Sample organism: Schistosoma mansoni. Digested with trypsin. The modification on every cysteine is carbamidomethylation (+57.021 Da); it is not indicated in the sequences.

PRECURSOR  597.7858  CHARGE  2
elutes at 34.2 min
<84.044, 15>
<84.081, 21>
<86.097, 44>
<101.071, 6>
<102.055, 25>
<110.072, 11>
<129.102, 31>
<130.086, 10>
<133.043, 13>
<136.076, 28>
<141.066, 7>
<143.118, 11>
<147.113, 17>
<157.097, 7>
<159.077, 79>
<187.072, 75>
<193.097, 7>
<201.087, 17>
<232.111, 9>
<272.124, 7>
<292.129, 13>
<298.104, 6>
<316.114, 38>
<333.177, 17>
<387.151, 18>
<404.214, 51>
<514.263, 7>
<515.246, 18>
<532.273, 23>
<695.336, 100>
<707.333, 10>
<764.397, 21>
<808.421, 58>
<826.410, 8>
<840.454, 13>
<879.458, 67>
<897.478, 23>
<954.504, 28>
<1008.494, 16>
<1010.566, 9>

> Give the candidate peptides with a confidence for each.
DAEALYQAGEK
P(correct): 0.99

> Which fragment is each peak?
84.044 immonium E-18 | 84.081 immonium K-17 | 86.097 immonium L/I | 101.071 immonium Q | 102.055 immonium E | 129.102 y(1)-18 | 130.086 y(1)-17 | 136.076 immonium Y | 147.113 y(1) | 159.077 a(2) | 187.072 b(2) | 201.087 internal AE | 272.124 internal AEA | 292.129 internal YQ | 298.104 b(3)-18 | 316.114 b(3) | 333.177 y(3) | 387.151 b(4) | 404.214 y(4) | 514.263 y(5)-18 | 515.246 y(5)-17 | 532.273 y(5) | 695.336 y(6) | 808.421 y(7) | 879.458 y(8) | 1008.494 y(9)

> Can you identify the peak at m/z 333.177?
m/z: 333.177 | Ion: y(3) | Description: the last 3 residues (GEK), charge 1+

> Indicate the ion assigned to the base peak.
It is y(6) at m/z 695.336: the last 6 residues (YQAGEK), charge 1+.

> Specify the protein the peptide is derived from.
Annexin (G4VI62), residues 186 to 196.

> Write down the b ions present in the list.
b2, b3 and b4.